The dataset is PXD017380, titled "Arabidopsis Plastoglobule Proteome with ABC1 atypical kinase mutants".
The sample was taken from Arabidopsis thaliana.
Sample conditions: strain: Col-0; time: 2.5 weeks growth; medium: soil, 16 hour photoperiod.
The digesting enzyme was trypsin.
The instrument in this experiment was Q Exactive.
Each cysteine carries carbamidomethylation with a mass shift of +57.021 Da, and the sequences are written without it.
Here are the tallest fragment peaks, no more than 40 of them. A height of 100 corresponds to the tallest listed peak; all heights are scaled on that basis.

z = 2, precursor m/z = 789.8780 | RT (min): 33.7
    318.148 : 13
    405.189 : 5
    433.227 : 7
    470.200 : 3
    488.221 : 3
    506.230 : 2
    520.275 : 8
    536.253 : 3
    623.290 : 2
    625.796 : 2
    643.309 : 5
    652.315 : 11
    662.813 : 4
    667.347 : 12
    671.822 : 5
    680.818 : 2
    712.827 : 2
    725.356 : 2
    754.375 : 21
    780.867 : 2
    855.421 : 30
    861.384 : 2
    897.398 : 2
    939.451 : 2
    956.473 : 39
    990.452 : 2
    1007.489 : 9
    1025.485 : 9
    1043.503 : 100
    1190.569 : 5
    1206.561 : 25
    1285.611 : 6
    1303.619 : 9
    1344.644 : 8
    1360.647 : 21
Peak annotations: 520.275 -> y5, 667.347 -> y6 +F, 754.375 -> y7 +S, 855.421 -> y8 +T, 956.473 -> y9 +T, 1043.503 -> y10 +S, 1190.569 -> y11 +F, 1303.619 -> y12 +P[+15.9949], 652.315 -> y12++, 1360.647 -> y13 +G, 680.818 -> y13++, 536.253 -> b5, 623.290 -> b6 +S, 939.451 -> y9-NH3, 1025.485 -> y10-H2O, 1285.611 -> y12-H2O, 643.309 -> y12-H2O++, 671.822 -> y13-H2O++, 780.867 -> parent-H2O++, 318.148 -> int GP[+15.9949]F
Leading candidate: FAGP[+15.9949]FSTTSFSTNAK
Confidence in the match: leaning